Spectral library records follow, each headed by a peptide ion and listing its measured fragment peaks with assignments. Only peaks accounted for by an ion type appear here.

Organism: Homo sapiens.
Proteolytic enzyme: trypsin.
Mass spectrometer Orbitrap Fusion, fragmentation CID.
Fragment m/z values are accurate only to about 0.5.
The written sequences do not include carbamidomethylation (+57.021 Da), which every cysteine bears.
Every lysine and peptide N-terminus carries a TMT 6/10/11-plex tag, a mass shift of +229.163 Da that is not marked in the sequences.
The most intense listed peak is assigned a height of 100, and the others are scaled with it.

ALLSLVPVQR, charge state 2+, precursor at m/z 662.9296
m/z:273.19 | height:9 | assignment:a1
m/z:301.19 | height:35 | assignment:b1
m/z:386.20 | height:6 | assignment:a2
m/z:414.22 | height:45 | assignment:b2
m/z:482.22 | height:23 | assignment:y4-NH3
m/z:499.32 | height:54 | assignment:y4
m/z:527.41 | height:46 | assignment:b3
m/z:598.38 | height:20 | assignment:y5
m/z:614.41 | height:15 | assignment:b4
m/z:654.06 | height:36 | assignment:precursor-H2O²⁺
m/z:709.45 | height:17 | assignment:b5-H2O
m/z:711.48 | height:13 | assignment:y6
m/z:727.50 | height:43 | assignment:b5
m/z:798.54 | height:72 | assignment:y7
m/z:799.53 | height:7 | assignment:y7 isotope
m/z:826.62 | height:100 | assignment:b6
m/z:827.48 | height:9 | assignment:b6 isotope
m/z:911.63 | height:44 | assignment:y8
m/z:912.52 | height:5 | assignment:y8 isotope
m/z:1022.72 | height:8 | assignment:b8
m/z:1024.73 | height:35 | assignment:y9
m/z:1025.67 | height:5 | assignment:y9 isotope
m/z:1150.80 | height:13 | assignment:b9
Confidence in the match: high, 99%

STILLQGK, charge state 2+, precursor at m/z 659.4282
m/z:317.14 | height:11 | assignment:b1
m/z:376.15 | height:9 | assignment:y1
m/z:418.31 | height:42 | assignment:b2
m/z:433.26 | height:33 | assignment:y2
m/z:531.23 | height:50 | assignment:b3
m/z:561.34 | height:45 | assignment:y3
m/z:644.44 | height:38 | assignment:b4
m/z:650.44 | height:100 | assignment:precursor-H2O²⁺
m/z:674.41 | height:28 | assignment:y4
m/z:757.52 | height:39 | assignment:b5
m/z:758.59 | height:14 | assignment:b5 isotope
m/z:787.42 | height:58 | assignment:y5
m/z:885.55 | height:40 | assignment:b6
m/z:900.45 | height:22 | assignment:y6
m/z:901.38 | height:11 | assignment:y6 isotope
m/z:1001.54 | height:21 | assignment:y7
Confidence in the match: high, 99%